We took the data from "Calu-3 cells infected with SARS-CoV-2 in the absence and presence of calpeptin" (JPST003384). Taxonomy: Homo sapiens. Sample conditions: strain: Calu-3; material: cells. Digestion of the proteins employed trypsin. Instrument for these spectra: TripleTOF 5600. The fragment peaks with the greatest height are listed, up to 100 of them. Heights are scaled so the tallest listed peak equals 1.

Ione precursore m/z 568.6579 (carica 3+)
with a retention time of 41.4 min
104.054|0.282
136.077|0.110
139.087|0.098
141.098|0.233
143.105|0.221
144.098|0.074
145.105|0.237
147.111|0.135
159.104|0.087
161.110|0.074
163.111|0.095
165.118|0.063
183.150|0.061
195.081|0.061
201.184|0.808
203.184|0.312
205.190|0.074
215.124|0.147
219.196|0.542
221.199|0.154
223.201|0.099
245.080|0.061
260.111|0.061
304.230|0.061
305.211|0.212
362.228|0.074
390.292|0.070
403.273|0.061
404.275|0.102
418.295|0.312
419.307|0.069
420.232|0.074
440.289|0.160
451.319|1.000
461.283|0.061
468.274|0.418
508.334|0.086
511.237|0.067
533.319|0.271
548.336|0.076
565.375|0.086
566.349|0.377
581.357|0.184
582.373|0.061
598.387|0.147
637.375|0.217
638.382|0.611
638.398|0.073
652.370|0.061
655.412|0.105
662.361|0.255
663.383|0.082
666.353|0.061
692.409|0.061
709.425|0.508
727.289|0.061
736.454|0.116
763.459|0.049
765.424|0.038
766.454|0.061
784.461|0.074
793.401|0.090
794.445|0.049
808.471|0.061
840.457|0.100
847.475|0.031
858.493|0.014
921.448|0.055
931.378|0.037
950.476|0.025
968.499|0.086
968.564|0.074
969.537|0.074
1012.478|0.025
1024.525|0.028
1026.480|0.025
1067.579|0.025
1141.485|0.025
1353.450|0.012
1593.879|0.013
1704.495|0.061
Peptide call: (+304.21)-YLGAMQVADK(+304.21)
Probability: 99%
Close rivals: -
PTMs: an iTRAQ 8-plex tag on the N-terminus and an iTRAQ 8-plex tag on K10; Formula: C62[13C]14H126N18[15N]2O21S; Calculated mass: 1702.9538 Da; Error: -1.1 ppm; Share of listed intensity explained: 39%; Backbone bonds with an ion: 9 of 9; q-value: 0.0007; From protein: Beta-catenin-like protein 1 (CTNNBL1, Q8WYA6); Residues: 448-457; Neutral mass: 1702.952 Da; Order not shown by the fragments: none
Fragment annotation: imm. M (104.054), imm. Y (136.077), tag ion (305.211), a1 (440.289), y1 (451.319), b1 (468.274), y2-H2O (548.336), y2 (566.349), b2 (581.357), y3 (637.375), b3 (638.382), b4 (709.425), y4 (736.454), b5 (840.457), y5-NH3 (847.475), b6 (968.499), b7 (1067.579)